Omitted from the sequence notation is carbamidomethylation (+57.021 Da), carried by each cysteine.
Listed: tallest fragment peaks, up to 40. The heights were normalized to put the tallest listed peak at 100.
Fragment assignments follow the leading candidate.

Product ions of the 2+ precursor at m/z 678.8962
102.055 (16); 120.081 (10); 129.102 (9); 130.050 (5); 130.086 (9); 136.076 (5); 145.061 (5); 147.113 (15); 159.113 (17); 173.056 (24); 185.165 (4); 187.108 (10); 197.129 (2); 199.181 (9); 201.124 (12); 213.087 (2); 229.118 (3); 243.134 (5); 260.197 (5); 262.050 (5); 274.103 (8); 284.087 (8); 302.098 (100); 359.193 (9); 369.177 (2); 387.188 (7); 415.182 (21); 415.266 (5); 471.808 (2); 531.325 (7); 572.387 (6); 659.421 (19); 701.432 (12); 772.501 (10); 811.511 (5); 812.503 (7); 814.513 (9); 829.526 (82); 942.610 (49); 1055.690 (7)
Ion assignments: 102.055 -> immonium E | 129.102 -> y1-H2O | 130.086 -> y1-NH3 | 145.061 -> a2 | 147.113 -> y1 | 173.056 -> b2 | 201.124 -> int(LS) | 243.134 -> int(EI) | 260.197 -> y2 | 274.103 -> a3 | 284.087 -> b3-H2O | 302.098 -> b3 | 387.188 -> a4 | 415.182 -> b4 | 415.266 -> y8++ | 471.808 -> y9++ | 572.387 -> y5 | 659.421 -> y6 | 772.501 -> y7 | 811.511 -> y8-H2O | 812.503 -> y8-NH3 | 829.526 -> y8 | 942.610 -> y9 | 1055.690 -> y10
What it could be: {"DGEIIGLSGRVLK": 0.99}
Mods: none | Calculated mass: 1355.7773 Da | Error: +0.4 ppm | Cleavages seen: 9 of 12 | Neutral mass: 1355.778 Da

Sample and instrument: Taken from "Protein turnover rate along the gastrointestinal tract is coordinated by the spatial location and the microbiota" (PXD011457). Species sampled: Mus musculus. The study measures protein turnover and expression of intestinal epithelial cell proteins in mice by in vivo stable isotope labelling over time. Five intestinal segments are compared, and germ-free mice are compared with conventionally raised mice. Digestion enzyme: trypsin. The fragments were produced by HCD.